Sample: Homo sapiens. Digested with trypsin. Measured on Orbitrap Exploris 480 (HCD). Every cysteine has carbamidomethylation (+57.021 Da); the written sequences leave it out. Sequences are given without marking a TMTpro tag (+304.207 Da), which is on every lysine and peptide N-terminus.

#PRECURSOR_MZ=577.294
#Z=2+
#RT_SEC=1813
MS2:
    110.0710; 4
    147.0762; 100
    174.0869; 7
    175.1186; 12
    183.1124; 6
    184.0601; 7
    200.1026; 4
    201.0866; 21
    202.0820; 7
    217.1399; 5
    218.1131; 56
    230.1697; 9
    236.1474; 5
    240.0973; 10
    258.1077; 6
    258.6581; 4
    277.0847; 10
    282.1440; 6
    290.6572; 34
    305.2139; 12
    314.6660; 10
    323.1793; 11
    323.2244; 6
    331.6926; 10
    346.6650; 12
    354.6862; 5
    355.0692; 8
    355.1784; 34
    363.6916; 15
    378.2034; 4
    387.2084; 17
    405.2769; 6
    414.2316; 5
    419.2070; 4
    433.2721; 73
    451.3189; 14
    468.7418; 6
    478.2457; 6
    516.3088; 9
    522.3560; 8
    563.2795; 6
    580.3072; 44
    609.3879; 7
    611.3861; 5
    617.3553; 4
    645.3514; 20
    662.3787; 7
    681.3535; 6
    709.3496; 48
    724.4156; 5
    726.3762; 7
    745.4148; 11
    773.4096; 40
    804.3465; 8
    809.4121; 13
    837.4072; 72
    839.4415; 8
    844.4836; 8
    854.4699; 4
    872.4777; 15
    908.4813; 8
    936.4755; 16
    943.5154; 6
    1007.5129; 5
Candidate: QM(ox)EQVAQ
Probability: 0.99
Modified residues: oxidation on M2; Formula: C41[13C]7H81N11[15N]2O17S; Monoisotopic mass: 1152.5770 Da; Intensity explained: 63%; Bonds covered: 6 of 6; Protein: Transgelin (TAGLN, Q01995); Species: Homo sapiens; Observed mass: 1152.573 Da; Order not fixed by the main ion series: none
Peak labels:
ion	m/z
y1 +Q	147.0762
y2 +A	218.1131
b1 +Q	433.2721
b2 +M(ox)	580.3072
b3 +E	709.3496
b4 +Q	837.4072
b5 +V	936.4755
b6 +A	1007.5129
y2-H2O	200.1026
y2-NH3	201.0866
b2-CH4SO	516.3088
b2-NH3	563.2795
b3-CH4SO	645.3514
b4-CH4SO	773.4096
b5-CH4SO	872.4777
b6-CH4SO	943.5154
a1	405.2769
a3	681.3535
a4	809.4121
a5	908.4813
internal EQ-H2O	240.0973
internal EQ	258.1077
internal M(ox)E	277.0847
whole tag	305.2139